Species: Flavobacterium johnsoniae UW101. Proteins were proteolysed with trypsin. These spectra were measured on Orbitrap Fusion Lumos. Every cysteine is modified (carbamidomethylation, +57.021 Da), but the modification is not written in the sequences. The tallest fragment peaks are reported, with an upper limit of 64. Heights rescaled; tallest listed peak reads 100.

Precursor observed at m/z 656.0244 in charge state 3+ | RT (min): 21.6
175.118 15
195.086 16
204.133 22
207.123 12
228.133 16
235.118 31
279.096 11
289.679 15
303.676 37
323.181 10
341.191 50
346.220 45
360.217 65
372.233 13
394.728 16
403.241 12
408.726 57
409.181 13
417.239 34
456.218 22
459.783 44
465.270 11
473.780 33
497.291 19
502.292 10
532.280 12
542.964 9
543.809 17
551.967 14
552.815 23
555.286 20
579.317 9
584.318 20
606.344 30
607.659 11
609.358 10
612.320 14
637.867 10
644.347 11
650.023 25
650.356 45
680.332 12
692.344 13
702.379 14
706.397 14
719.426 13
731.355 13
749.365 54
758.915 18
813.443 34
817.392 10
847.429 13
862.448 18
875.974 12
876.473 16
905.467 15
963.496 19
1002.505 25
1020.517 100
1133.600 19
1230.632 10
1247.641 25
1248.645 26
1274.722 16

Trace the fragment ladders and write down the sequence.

Since the precursor at m/z 656.0244 has charge 3+, its neutral mass is 1965.051 Da.

y series (read from the C-terminus; start 19.018, water plus a proton):
y2 204.133: +185.115 = possibly G + K (order not shown)
y3 341.191: +137.058 = H
y4 456.218: +115.027 = D
y5 555.286: +99.068 = V
y6 692.344: +137.058 = H
y7 749.365: +57.021 = G
y8 862.448: +113.083 = L/I
y9 963.496: +101.048 = T
y10 1020.517: +57.021 = G
y11 1133.600: +113.083 = L/I
y12 1247.641: +114.041 = N
From the last y ion to the intact peptide (MH+): 718.42 = an open gap

We read the b series from the N-terminus, starting from a proton (1.007):
b 372.233: +371.226 = an open gap
b 606.344: +234.111 = possibly A + Y, or F + S, or H + P (order not shown)
b 719.426: +113.082 = L/I
b 1274.722: +555.296 = an open gap

These steps get as far as [gap 371.226][gap 234.111]LNLGTLGHVDH[gap 185.115], leaving the gaps open. L = Leu or Ile.

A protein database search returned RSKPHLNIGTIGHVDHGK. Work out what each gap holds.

- RSK: calculated 371.228, observed 371.226
- PH: calculated 234.112, observed 234.111
- GK: calculated 185.116, observed 185.115
Peptide mass: 1965.066 Da (calculated).

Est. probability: 0.99
Peak identities:
mz,ion
204.133,y2
341.191,y3
456.218,y4
555.286,y5
692.344,y6
749.365,y7
862.448,y8
963.496,y9
1020.517,y10
1133.600,y11
1247.641,y12
372.233,b3
606.344,b5
303.676,b5(2+)
719.426,b6
360.217,b6(2+)
417.239,b7(2+)
473.780,b8(2+)
502.292,b9(2+)
552.815,b10(2+)
609.358,b11(2+)
1274.722,b12
637.867,b12(2+)
706.397,b13(2+)
813.443,b15(2+)
323.181,y3-H2O
731.355,y7-H2O
1002.505,y10-H2O
408.726,b7-NH3(2+)
465.270,b8-NH3(2+)
543.809,b10-H2O(2+)
650.023,parent-H2O(3+)
650.356,parent-NH3(3+)
195.086,internal GH
207.123,internal PH-CO
228.133,internal LN
235.118,internal PH
409.181,internal GHVD
1248.645,y12 iso1